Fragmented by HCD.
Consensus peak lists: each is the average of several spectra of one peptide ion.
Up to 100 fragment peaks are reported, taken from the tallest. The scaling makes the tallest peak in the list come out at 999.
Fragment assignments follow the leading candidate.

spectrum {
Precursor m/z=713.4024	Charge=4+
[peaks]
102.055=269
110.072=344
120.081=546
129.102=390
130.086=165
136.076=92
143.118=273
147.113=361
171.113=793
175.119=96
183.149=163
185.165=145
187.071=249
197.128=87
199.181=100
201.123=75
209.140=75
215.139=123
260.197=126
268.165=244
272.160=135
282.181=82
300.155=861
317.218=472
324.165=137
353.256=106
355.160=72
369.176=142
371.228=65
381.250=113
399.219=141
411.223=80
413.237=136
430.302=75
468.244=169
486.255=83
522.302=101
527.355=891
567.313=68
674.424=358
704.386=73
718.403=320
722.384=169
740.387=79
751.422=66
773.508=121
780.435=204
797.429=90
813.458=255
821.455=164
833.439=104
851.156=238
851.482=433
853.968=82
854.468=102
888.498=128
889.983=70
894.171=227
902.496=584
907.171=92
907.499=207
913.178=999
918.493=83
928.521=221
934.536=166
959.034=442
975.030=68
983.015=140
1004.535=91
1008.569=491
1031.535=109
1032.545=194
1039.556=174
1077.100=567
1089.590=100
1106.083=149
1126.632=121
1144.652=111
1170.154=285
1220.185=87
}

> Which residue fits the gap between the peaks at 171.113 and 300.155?
Observed difference: 129.042. Matching residue: glutamate (E). Residue mass: 129.043.

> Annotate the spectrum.
y1 +K at 147.113, y2 +L at 260.197, y3 +G at 317.218, y4 +I at 430.302, y5 +P at 527.355, y6 +F at 674.424, y16++ at 902.496, y17++ +I at 959.034, y18++ +V at 1008.569, y19++ +H at 1077.100, y19+++ at 718.403, y20++ +V at 1126.632, y20+++ at 751.422, y21++ +S at 1170.154, y21+++ at 780.435, y22+++ +V at 813.458, y23+++ +L at 851.156, y24+++ +E at 894.171, y25+++ +G at 913.178, b2 +IG at 171.113, b3 +E at 300.155, b4 +L at 413.237, b9 at 934.536, b16++ at 853.968, b18++ +LE at 975.030, b19++ +E at 1039.556, y1-H2O at 129.102, y1-NH3 at 130.086, a2 at 143.118, a3 at 272.160, GE internal at 187.071, PIG internal at 268.165, SVH internal at 324.165, PIGL internal at 381.250, GELV internal at 399.219, immonium E at 102.055, immonium H at 110.072, immonium F at 120.081, y23+++ isotope at 851.482, b16++ isotope at 854.468

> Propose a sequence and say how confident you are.
IGELVSVHVIPRPHGDLEEVFPIGLK (99%)

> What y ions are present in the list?
y1, y2, y3, y4, y5, y6, y16, y17, y18, y19, y20, y21, y22, y23, y24 and y25.

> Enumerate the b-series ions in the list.
b2, b3, b4, b9, b16, b18 and b19.